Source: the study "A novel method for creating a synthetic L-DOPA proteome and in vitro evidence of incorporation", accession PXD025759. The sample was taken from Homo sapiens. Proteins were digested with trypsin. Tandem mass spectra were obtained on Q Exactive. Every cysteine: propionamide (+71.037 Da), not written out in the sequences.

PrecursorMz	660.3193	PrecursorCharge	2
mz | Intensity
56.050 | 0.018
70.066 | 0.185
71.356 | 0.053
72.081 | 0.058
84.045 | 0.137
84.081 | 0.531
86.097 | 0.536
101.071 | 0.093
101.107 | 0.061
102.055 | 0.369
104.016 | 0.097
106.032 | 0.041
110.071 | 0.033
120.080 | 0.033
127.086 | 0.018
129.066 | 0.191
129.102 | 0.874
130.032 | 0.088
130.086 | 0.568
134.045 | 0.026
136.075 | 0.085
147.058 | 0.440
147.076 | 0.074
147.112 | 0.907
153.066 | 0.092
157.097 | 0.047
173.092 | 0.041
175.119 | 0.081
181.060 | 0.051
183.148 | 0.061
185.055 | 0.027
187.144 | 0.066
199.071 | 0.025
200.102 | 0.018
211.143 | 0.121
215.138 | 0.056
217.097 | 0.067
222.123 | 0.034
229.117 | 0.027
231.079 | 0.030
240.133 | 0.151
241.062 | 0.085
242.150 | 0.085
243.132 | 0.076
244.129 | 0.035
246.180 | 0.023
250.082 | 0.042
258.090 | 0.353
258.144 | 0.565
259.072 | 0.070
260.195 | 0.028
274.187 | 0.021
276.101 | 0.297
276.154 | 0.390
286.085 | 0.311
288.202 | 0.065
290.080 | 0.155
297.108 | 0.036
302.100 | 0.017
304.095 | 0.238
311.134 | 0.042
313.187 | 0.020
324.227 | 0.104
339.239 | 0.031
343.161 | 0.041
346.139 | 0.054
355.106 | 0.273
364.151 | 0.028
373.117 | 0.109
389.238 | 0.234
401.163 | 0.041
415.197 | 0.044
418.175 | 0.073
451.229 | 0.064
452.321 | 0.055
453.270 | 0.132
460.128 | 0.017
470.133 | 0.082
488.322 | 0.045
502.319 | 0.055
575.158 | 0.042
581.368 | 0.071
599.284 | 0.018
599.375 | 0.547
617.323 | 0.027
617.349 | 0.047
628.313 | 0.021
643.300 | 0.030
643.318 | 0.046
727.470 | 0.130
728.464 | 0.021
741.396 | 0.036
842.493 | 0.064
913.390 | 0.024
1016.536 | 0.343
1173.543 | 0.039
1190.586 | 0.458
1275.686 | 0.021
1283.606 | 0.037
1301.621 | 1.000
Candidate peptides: {"ECCDKPLLEK": 0.99}
Modifications: only the fixed ones | Molecular formula: C55H94N14O19S2 | Monoisotopic mass: 1318.6261 Da | Precursor mass error: -1.6 ppm | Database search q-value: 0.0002 | Protein's organism: Bos taurus
Ions assigned: 147.112 is y1+; 276.154 is y2+; 389.238 is y3+; 502.319 is y4+; 599.375 is y5+; 727.470 is y6+; 842.493 is y7+; 1016.536 is y8+; 1190.586 is y9+; 304.095 is b2+; 129.102 is y1-H2O+; 130.086 is y1-NH3+; 258.144 is y2-H2O+; 581.368 is y5-H2O+; 286.085 is b2-H2O+; 460.128 is b3-H2O+; 575.158 is b4-H2O+; 913.390 is b7-H2O+; 102.055 is a1+; 276.101 is a2+; 183.148 is int(PL-CO); 211.143 is int(PL); 215.138 is int(LE-CO); 243.132 is int(LE); 244.129 is int(DK); 290.080 is int(CD); 324.227 is int(PLL); 339.239 is int(KPL); 418.175 is int(CDK); 452.321 is int(KPLL); 453.270 is int(PLLE); 70.066 is immonium P; 84.045 is immonium E-H2O; 84.081 is immonium K-NH3; 86.097 is immonium L/I; 101.107 is immonium K